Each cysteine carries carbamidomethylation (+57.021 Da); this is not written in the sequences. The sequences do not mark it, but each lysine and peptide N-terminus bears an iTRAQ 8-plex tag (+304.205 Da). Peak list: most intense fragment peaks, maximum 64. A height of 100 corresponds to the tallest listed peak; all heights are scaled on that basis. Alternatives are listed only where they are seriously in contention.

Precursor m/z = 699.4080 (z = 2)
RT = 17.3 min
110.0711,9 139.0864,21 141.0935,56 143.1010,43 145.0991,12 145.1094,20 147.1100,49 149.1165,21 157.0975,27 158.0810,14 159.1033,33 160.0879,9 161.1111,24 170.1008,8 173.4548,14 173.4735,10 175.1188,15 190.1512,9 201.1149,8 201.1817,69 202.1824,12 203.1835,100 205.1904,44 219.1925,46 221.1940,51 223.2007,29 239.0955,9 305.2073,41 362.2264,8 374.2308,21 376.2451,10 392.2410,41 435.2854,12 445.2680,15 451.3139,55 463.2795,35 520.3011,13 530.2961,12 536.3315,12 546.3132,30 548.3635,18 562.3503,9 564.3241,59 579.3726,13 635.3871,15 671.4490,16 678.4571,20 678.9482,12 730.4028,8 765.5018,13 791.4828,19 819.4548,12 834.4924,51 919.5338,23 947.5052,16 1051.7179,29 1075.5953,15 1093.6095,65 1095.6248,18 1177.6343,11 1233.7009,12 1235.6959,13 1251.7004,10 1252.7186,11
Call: SATPSAQK, very strong
Modified residues: only the fixed ones; Cleavages seen: 5 of 7; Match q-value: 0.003; Neutral mass: 1396.801 Da; Specificity: one end was not made by the enzyme
Fragment annotation: 392.2410 [b(1)+]; 435.2854 [a(2)+]; 445.2680 [b(2)-H2O+]; 451.3139 [y(1)+]; 463.2795 [b(2)+]; 536.3315 [a(3)+]; 546.3132 [b(3)-H2O+]; 562.3503 [y(2)-NH3+]; 564.3241 [b(3)+]; 579.3726 [y(2)+]; 730.4028 [b(5)-H2O+]; 819.4548 [b(6)+]; 834.4924 [y(5)+]; 947.5052 [b(7)+]

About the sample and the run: This one is from Sus scrofa domesticus. Sample details: run type: fraction series; strain: Duroc x Landrace x Large White crossbred; material: longissimus dorsi skeletal muscle; multiplexed diets: control (1.31% lysine), lysine deficiency (0.83% lysine), lysine rescue, pooled reference; fraction: 10. Proteins were cut into peptides with trypsin. Instrument and fragmentation method: Orbitrap Fusion, HCD.